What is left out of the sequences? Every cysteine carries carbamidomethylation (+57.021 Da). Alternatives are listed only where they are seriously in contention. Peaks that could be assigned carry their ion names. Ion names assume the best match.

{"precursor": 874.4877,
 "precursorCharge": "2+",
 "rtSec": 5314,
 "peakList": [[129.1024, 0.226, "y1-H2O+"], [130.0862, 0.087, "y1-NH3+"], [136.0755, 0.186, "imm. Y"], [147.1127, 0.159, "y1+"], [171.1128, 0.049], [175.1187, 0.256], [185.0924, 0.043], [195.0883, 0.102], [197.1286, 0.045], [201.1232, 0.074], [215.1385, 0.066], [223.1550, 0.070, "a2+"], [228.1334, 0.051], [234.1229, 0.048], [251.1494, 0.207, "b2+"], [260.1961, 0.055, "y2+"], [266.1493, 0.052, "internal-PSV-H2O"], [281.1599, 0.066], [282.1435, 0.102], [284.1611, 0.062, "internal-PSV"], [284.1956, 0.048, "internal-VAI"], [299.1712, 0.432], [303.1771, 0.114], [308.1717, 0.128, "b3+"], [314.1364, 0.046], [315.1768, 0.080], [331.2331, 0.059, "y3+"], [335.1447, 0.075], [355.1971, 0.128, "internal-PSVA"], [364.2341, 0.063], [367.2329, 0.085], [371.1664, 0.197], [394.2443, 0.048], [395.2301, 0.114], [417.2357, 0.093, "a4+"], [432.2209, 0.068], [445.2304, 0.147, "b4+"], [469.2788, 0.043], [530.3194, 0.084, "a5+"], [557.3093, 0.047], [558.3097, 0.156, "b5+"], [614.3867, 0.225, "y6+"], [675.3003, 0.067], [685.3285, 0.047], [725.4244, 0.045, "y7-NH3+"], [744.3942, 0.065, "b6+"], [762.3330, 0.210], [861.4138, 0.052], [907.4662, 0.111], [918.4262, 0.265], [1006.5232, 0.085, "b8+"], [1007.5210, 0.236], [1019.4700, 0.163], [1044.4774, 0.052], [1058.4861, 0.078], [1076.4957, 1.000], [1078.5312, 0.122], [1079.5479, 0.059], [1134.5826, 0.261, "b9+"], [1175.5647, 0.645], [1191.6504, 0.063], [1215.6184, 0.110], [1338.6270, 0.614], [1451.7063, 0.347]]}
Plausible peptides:
- LHGHIWYVQPSVAIK (confidence 99%)
Precursor mass error: +2.2 ppm; Cleavages seen: 10 of 14; Taxon: Schistosoma mansoni; Neutral mass: 1746.961 Da
Likely co-fragmented peptide: QGILYVGTGVSGGEEGAR, 2+, precursor 875.44. Ions: y1+ 175.1187, b3+ 299.1712, y3+ 303.1771, y4+ 432.2209, y7+ 675.3003, y8+ 762.3330, y10+ 918.4262, y11+ 1019.4700, y12+ 1076.4957, y13+ 1175.5647, y14+ 1338.6270, y15+ 1451.7063

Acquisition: The sample originates from Schistosoma mansoni. Experimental condition: material: male head; time: adult, 45 days after mouse infection; sex: male. Digestion of the proteins employed trypsin.